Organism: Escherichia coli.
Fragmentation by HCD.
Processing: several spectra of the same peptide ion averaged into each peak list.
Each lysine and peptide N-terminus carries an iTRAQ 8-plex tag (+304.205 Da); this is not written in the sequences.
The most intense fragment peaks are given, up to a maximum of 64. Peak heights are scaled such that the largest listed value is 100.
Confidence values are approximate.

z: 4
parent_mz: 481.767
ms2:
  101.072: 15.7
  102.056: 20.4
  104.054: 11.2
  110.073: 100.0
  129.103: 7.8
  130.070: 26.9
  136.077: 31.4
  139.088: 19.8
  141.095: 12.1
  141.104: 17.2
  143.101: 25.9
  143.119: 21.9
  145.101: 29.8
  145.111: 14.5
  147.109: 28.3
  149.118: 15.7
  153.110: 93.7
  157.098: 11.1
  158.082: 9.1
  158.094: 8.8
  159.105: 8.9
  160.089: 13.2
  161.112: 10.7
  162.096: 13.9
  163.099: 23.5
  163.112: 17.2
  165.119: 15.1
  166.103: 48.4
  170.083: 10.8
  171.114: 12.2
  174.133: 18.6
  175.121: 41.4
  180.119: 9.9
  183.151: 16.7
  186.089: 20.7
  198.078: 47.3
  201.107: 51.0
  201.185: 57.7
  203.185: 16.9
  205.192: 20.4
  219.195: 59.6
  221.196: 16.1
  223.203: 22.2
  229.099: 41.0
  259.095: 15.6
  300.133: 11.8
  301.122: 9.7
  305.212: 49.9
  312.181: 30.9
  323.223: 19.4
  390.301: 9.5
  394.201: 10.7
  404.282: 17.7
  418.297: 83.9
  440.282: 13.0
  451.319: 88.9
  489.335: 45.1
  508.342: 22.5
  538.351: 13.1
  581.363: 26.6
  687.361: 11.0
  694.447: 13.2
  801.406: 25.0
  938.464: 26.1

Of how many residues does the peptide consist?
Residues: 14.

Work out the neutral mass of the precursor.
(m/z − 1.00728) × 4 = 1923.039 Da.

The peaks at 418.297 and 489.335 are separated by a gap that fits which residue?
Taking the difference yields 71.038, in agreement with alanine (A), residue mass 71.037.

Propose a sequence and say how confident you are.
LAVANNVHNFVEHR
Confidence in the match: very high, 99%

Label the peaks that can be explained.
m/z 102.06: imm(E)
m/z 110.07: imm(H)
m/z 158.09: y1-NH3
m/z 175.12: y1
m/z 300.13: ANN internal
m/z 305.21: tag ion
m/z 312.18: y2
m/z 390.30: a1
m/z 418.30: b1
m/z 489.34: b2
m/z 687.36: y5
m/z 801.41: y6
m/z 938.46: y7

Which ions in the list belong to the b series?
b1 and b2.

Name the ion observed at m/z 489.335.
m/z 489.335 is assigned as b2, that is, the first 2 residues (LA), charge 1+.

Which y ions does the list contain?
y1, y2, y5, y6 and y7.